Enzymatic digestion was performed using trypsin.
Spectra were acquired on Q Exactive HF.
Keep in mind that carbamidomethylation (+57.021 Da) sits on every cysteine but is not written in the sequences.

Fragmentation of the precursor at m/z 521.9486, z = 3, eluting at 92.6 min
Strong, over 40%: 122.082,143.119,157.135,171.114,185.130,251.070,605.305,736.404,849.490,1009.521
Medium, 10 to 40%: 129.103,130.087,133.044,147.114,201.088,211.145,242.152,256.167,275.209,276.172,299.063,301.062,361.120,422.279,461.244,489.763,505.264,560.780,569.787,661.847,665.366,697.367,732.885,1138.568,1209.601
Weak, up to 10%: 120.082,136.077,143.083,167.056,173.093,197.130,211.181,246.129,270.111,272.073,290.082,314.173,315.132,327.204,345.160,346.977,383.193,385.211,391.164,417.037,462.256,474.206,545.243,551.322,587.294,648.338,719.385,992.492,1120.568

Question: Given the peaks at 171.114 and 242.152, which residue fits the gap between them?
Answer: It works out to 71.038, which fits alanine (A) (residue mass 71.037).

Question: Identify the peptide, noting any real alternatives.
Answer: VAALAECIANEFKK
Probability correct: 99%

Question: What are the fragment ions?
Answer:
y1 +K: 147.114
y2 +K: 275.209
y3 +F: 422.279
y4 +E: 551.322
y5 +N: 665.366
y6 +A: 736.404
y7 +I: 849.490
y8 +C: 1009.521
y8^2+: 505.264
y9 +E: 1138.568
y9^2+: 569.787
y10 +A: 1209.601
y10^2+: 605.305
y11^2+ +L: 661.847
y12^2+ +A: 697.367
y13^2+ +A: 732.885
b2 +VA: 171.114
b3 +A: 242.152
y1-18: 129.103
y1-17: 130.087
y5-17: 648.338
y8-17: 992.492
y9-18^2+: 560.780
a2: 143.119
internal AA: 143.083
internal AL-28: 157.135
internal AE-28: 173.093
internal AL: 185.130
internal AE: 201.088
internal AAL: 256.167
internal EC-18: 272.073
internal FK: 276.172
internal EC: 290.082
internal LAE: 314.173
internal ANE: 315.132
internal AALA: 327.204
internal CIA: 345.160
internal AEC: 361.120
internal ALAE: 385.211
internal NEF: 391.164
internal LAEC: 474.206
immonium F: 120.082
immonium C(cam): 133.044

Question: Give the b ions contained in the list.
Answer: b2 and b3.

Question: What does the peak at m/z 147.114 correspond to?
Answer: Peak m/z 147.114 -> y1: the last residue (K), charge 1+.